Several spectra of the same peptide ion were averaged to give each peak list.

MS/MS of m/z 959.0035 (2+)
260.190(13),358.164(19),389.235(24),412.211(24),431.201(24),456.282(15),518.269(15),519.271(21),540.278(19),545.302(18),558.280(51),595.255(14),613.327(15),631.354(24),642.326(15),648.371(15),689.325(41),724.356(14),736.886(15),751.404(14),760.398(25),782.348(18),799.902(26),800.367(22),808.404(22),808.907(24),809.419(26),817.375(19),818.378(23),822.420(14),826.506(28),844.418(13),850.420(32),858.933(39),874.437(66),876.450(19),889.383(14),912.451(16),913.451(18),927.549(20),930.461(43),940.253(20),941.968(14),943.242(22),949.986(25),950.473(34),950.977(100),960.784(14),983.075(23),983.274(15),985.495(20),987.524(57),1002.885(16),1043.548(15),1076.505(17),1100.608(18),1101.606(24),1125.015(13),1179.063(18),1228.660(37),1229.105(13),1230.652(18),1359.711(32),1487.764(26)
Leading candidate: SITQQMQLLNELEELK (99%)
Mods: none; Molecular formula: C82H141N21O29S; Residues the ladder does not order: S1-I2, L15-K16
Assignments: y2 (260.190), y3 (389.235), y4 (518.269), y5 (631.354), y6 (760.398), y7 (874.437), y8 (987.524), y9 (1100.608), y10 (1228.660), y11 (1359.711), y12 (1487.764), y13++ (808.404), y14++ (858.933), b5 (558.280), b6 (689.325), b7 (817.375), b8 (930.461), b9 (1043.548), y13-NH3++ (799.902), y14-NH3++ (850.420), b4-H2O (412.211), b5-H2O (540.278), b7-NH3 (800.367), b8-H2O (912.451), b8-NH3 (913.451), prec-H2O++ (949.986), prec-NH3++ (950.473), TQQ internal (358.164), y13++ iso1 (808.907), y13++ iso2 (809.419), y9 iso1 (1101.606)

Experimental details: This one is from Zea mays. Fragmentation mode: CID.